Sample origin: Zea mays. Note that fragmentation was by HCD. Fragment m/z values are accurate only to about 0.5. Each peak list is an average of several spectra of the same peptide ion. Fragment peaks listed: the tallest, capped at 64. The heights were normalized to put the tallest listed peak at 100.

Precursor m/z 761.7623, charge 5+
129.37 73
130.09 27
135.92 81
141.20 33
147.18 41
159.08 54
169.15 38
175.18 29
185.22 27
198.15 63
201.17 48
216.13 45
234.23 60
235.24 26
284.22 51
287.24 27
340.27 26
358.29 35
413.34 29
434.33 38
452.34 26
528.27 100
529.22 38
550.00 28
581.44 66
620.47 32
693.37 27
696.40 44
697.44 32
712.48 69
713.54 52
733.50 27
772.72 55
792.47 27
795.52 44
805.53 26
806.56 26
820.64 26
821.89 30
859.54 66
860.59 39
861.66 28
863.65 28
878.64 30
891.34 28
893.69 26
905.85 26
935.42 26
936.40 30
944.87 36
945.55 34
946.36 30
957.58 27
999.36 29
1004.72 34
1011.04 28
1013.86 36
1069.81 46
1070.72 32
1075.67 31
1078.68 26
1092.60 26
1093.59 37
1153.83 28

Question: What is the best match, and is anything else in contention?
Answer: GSAAAIVDHAYYWPHFTHIPAPADEDIM[Oxidation]MFTVSK
Match confidence: 90%
Lower-ranked matches: GSAAAIVDHAYYWPHFTHIPAPADEDIMM[Oxidation]FTVSK, probability 10%
Too few site-determining ions to place the modification firmly.

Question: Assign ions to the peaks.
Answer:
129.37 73 ?
130.09 27 y1-NH3
135.92 81 ?
141.20 33 ?
147.18 41 y1
159.08 54 imm(W)
169.15 38 ?
175.18 29 ?
185.22 27 ?
198.15 63 b3-H2O
201.17 48 ?
216.13 45 b3
234.23 60 y2
235.24 26 ?
284.22 51 ?
287.24 27 b4
340.27 26 b5-H2O
358.29 35 b5
413.34 29 ?
434.33 38 y4
452.34 26 ?
528.27 100 ?
529.22 38 ?
550.00 28 ?
581.44 66 y5
620.47 32 ?
693.37 27 ?
696.40 44 ?
697.44 32 ?
712.48 69 y6
713.54 52 ?
733.50 27 ?
772.72 55 ?
792.47 27 ?
795.52 44 ?
805.53 26 ?
806.56 26 ?
820.64 26 b15^2
821.89 30 ?
859.54 66 y7
860.59 39 y7 M+1
861.66 28 ?
863.65 28 ?
878.64 30 ?
891.34 28 ?
893.69 26 ?
905.85 26 ?
935.42 26 b17-H2O^2
936.40 30 ?
944.87 36 ?
945.55 34 ?
946.36 30 ?
957.58 27 ?
999.36 29 ?
1004.72 34 ?
1011.04 28 ?
1013.86 36 ?
1069.81 46 b19^2
1070.72 32 ?
1075.67 31 ?
1078.68 26 ?
1092.60 26 ?
1093.59 37 ?
1153.83 28 b21^2

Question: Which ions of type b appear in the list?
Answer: b3, b4, b5, b15, b19 and b21.

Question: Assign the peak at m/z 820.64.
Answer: At m/z 820.64: b15^2, corresponding to the first 15 residues (GSAAAIVDHAYYWPH), charge 2+.